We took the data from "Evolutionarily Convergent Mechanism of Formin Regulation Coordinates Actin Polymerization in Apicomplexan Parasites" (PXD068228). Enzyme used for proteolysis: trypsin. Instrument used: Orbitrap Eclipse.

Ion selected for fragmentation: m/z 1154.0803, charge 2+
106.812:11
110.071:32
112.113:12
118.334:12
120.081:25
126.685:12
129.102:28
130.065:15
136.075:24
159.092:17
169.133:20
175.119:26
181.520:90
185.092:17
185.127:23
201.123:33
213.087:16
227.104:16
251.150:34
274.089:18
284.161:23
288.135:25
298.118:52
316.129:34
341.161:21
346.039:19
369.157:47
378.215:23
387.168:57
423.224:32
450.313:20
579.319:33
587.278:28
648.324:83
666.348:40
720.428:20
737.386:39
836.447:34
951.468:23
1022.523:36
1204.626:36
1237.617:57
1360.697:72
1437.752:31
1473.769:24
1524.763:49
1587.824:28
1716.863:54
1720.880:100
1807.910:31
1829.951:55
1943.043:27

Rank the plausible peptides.
EWALSPVSSLSQADVASGVFEK - high

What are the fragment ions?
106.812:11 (unknown)
110.071:32 (unknown)
112.113:12 (unknown)
118.334:12 (unknown)
120.081:25 (imm(F))
126.685:12 (unknown)
129.102:28 (y1-H2O)
130.065:15 (unknown)
136.075:24 (unknown)
159.092:17 (imm(W))
169.133:20 (unknown)
175.119:26 (unknown)
181.520:90 (unknown)
185.092:17 (SP internal)
185.127:23 (unknown)
201.123:33 (LS internal)
213.087:16 (unknown)
227.104:16 (unknown)
251.150:34 (unknown)
274.089:18 (unknown)
284.161:23 (SPV internal)
288.135:25 (a2)
298.118:52 (b2-H2O)
316.129:34 (b2)
341.161:21 (unknown)
346.039:19 (unknown)
369.157:47 (b3-H2O)
378.215:23 (unknown)
387.168:57 (b3)
423.224:32 (y3)
450.313:20 (unknown)
579.319:33 (y5)
587.278:28 (b5)
648.324:83 (y6-H2O)
666.348:40 (y6)
720.428:20 (unknown)
737.386:39 (y7)
836.447:34 (y8)
951.468:23 (y9)
1022.523:36 (y10)
1204.626:36 (unknown)
1237.617:57 (y12)
1360.697:72 (unknown)
1437.752:31 (unknown)
1473.769:24 (unknown)
1524.763:49 (y15)
1587.824:28 (unknown)
1716.863:54 (unknown)
1720.880:100 (y17)
1807.910:31 (y18)
1829.951:55 (unknown)
1943.043:27 (unknown)

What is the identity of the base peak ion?
At m/z 1720.880 the ion is y17, which denotes the last 17 residues (PVSSLSQADVASGVFEK), charge 1+.